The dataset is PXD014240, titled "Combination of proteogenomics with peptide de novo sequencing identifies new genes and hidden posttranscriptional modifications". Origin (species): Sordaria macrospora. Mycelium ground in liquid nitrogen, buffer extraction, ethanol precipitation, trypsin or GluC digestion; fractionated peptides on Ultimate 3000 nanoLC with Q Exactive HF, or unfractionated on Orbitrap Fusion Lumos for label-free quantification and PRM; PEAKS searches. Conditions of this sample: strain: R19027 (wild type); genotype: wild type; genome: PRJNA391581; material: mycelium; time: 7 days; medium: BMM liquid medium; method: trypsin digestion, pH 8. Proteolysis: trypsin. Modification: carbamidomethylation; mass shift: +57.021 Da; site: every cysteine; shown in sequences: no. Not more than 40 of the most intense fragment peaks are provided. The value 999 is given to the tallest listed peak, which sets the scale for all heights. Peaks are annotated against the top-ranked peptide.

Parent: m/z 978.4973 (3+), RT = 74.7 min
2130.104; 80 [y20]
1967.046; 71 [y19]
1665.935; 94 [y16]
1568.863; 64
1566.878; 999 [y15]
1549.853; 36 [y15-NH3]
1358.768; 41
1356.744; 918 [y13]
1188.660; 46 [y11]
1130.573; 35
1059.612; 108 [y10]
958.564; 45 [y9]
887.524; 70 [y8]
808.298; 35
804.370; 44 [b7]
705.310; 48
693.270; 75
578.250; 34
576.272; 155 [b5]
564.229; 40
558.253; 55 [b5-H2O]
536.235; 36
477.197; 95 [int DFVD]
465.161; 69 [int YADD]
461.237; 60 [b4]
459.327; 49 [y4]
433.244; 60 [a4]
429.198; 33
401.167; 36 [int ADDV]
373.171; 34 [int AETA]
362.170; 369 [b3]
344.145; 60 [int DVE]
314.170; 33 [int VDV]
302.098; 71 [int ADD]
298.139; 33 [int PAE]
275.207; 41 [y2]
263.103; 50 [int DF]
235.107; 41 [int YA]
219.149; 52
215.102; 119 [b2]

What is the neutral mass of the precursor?
2932.470 Da, i.e. (m/z − 1.00728) × 3.

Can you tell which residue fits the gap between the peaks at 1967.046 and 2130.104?
The spacing of 163.058 matches tyrosine (Y), whose residue mass is 163.063.

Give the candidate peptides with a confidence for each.
VDFVDVEYADDVPLPAETASQNVALKK (secure)

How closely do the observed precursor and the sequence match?
Using the theoretical m/z of 978.4975, one obtains an error of -0.2 ppm.

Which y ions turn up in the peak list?
y2, y4, y8, y9, y10, y11, y13, y15, y16, y19 and y20.

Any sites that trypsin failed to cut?
The enzyme failed to cut after K26, giving a count of 1.